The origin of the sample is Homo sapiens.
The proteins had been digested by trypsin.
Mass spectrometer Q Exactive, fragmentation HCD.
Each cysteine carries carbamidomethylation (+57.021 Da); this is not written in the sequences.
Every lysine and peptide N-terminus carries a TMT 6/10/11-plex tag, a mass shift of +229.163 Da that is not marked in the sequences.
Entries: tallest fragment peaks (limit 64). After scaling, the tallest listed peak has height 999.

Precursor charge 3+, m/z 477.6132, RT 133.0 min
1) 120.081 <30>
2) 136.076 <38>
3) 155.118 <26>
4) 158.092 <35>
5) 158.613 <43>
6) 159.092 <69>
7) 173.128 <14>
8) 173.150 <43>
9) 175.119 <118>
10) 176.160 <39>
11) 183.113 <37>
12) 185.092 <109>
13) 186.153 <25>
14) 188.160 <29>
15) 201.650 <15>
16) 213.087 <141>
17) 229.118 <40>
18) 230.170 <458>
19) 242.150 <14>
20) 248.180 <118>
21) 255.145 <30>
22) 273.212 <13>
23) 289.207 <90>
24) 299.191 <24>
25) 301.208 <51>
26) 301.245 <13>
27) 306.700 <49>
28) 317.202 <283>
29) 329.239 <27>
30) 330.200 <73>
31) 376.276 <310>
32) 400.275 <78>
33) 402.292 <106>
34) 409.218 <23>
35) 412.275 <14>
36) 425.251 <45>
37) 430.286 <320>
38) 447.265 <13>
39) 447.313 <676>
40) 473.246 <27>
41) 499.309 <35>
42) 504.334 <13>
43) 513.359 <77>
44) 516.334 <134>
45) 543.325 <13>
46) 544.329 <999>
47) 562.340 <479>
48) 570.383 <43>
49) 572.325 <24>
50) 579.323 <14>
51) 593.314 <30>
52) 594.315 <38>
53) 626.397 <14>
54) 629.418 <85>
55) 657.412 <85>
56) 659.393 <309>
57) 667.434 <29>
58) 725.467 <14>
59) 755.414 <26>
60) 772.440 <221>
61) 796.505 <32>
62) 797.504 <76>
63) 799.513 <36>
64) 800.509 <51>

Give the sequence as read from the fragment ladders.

The precursor m/z of 477.6132 at charge 3+ translates to a neutral mass of 1429.818 Da.

Beginning at water plus a proton (19.018), read the y ions from the C-terminus:
y1 376.276: +357.258 = K(+229.16)
y2 447.313: +71.037 = A
y3 562.340: +115.027 = D
y4 659.393: +97.053 = P
The whole peptide (MH+) lies 771.43 above the last y ion, matching a gap that this step does not resolve

b ladder from the N-terminus, baseline proton = 1.007:
b1 317.202: +316.195 = S with the terminal +229.16
b2 430.286: +113.084 = L/I
b3 544.329: +114.043 = N
b4 657.412: +113.083 = L/I
b5 772.440: +115.028 = D

The match is the peptide SLNIDPDAK. Its calculated mass is 1429.818 Da. Caveat: nothing in these steps tells L from I.

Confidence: 99%
What each peak is:
376.276  y1+
447.313  y2+
562.340  y3+
659.393  y4+
330.200  y4++
317.202  b1+
430.286  b2+
544.329  b3+
657.412  b4+
772.440  b5+
412.275  b2-H2O+
755.414  b5-NH3+
289.207  a1+
402.292  a2+
516.334  a3+
629.418  a4+
185.092  int DP-CO
213.087  int DP
229.118  int ID
230.170  intact tag